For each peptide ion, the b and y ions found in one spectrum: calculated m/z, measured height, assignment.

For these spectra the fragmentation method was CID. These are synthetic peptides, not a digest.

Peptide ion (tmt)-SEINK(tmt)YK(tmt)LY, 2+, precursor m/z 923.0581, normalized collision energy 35
> 317.202: 3 <b1>
> 446.245: 11 <b2>
> 559.329: 6 <b3>
> 586.876: 3 <y5(2+)>
> 597.350: 2 <b6(2+)>
> 643.897: 3 <y6(2+)>
> 652.423: 10 <y3>
> 673.372: 5 <b4>
> 700.439: 13 <y7(2+)>
> 764.961: 9 <y8(2+)>
> 775.979: 100 <b7(2+)>
> 815.486: 13 <y4>
> 832.521: 91 <b8(2+)>
> 1030.630: 12 <b5>
> 1172.744: 6 <y5>
> 1193.693: 11 <b6>
> 1286.787: 12 <y6>
> 1399.871: 9 <y7>
> 1528.914: 4 <y8>

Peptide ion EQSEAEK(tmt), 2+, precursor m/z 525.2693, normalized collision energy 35
> 258.108: 5 <b2>
> 345.140: 9 <b3>
> 353.203: 2 <y4(2+)>
> 376.276: 100 <y1>
> 396.719: 17 <y5(2+)>
> 460.748: 3 <y6(2+)>
> 474.183: 8 <b4>
> 505.318: 84 <y2>
> 545.220: 6 <b5>
> 576.355: 62 <y3>
> 674.263: 6 <b6>
> 705.398: 12 <y4>
> 792.430: 25 <y5>

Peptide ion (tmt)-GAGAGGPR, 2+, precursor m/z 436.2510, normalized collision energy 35
> 175.119: 10 <y1>
> 272.172: 9 <y2>
> 287.192: 7 <b1>
> 329.193: 3 <y3>
> 358.229: 79 <b2>
> 386.215: 15 <y4>
> 415.250: 100 <b3>
> 457.252: 5 <y5>
> 486.287: 31 <b4>
> 514.273: 16 <y6>
> 543.309: 47 <b5>
> 585.310: 10 <y7>
> 600.330: 94 <b6>
> 697.383: 9 <b7>

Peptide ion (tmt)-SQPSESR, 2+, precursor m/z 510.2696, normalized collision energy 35
> 175.119: 6 <y1>
> 262.151: 72 <y2>
> 317.202: 7 <b1>
> 391.194: 1 <y3>
> 445.261: 24 <b2>
> 478.226: 12 <y4>
> 542.314: 1 <b3>
> 575.278: 12 <y5>
> 629.346: 7 <b4>
> 703.337: 4 <y6>
> 758.388: 100 <b5>
> 845.420: 9 <b6>